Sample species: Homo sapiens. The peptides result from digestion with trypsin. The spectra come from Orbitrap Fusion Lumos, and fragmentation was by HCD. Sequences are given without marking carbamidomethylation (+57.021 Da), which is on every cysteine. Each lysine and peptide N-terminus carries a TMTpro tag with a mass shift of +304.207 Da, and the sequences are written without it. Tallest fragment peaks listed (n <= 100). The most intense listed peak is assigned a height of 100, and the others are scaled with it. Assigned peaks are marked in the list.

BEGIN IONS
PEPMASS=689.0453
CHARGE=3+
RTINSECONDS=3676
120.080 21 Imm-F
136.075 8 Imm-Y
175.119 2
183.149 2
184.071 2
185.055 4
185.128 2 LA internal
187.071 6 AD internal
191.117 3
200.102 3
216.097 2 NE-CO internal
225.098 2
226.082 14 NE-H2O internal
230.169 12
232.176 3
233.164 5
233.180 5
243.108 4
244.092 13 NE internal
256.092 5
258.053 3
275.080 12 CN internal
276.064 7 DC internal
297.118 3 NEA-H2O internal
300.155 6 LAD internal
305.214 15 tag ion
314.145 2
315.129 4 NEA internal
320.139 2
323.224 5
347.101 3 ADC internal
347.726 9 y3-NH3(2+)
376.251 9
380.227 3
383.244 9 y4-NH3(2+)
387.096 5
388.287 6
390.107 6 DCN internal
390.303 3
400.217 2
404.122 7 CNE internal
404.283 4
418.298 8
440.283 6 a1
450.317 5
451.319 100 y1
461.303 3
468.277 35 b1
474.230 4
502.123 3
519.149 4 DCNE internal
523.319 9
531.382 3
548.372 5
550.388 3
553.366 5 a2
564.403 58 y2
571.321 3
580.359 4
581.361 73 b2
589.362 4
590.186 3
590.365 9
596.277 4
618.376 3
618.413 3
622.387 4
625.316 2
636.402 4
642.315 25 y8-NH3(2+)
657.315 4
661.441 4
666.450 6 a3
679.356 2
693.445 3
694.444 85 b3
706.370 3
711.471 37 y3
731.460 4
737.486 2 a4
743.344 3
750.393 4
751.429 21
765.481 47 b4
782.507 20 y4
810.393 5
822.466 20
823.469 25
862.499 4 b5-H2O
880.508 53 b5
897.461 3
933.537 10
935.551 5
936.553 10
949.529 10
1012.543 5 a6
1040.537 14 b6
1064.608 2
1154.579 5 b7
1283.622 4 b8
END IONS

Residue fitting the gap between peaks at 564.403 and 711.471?
The residue matching the gap of 147.068 is phenylalanine (F), residue mass 147.068.

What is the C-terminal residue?
K, that is, lysine.

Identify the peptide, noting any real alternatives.
YLLADCNEAFIK (prob. 99%)

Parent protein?
Double-strand-break repair protein rad21 homolog (RAD21, O60216), residues 73 to 84.

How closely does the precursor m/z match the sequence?
Theory gives m/z 689.0476; the error is then -3.4 ppm.